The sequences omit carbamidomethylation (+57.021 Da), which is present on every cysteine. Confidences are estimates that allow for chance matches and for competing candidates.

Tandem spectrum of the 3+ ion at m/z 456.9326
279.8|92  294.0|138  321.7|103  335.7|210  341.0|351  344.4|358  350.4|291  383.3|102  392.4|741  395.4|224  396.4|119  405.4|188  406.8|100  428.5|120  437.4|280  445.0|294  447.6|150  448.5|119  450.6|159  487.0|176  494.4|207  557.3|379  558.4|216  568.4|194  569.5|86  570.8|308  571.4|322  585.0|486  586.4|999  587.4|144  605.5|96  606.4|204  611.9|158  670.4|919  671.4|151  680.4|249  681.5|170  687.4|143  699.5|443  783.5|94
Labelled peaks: y5 at 586.4, y6 at 699.5, y6++ at 350.4, y7++ at 406.8, b6 at 670.4, b6++ at 335.7, b7 at 783.5, b7++ at 392.4, b11++ at 611.9, y5-H2O at 568.4, b5 or y10++ at 557.3, y5-H2O 13C at 569.5, y5 13C at 587.4, b6 13C at 671.4
Matches:
#1 RVEGDIIQTPIK (90%)
Monoisotopic mass: 1367.7773 Da | Error: -0.9 ppm | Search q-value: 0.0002

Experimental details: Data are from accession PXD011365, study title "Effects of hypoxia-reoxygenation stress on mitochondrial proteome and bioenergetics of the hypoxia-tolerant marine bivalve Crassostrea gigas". Sample species: Magallana gigas. Recorded for this sample: material: gill mitochondria; extract: phosphoprotein-enriched mitochondrial proteins. The sample was digested using trypsin. Fragment masses are of low resolution, good to about 0.5 m/z.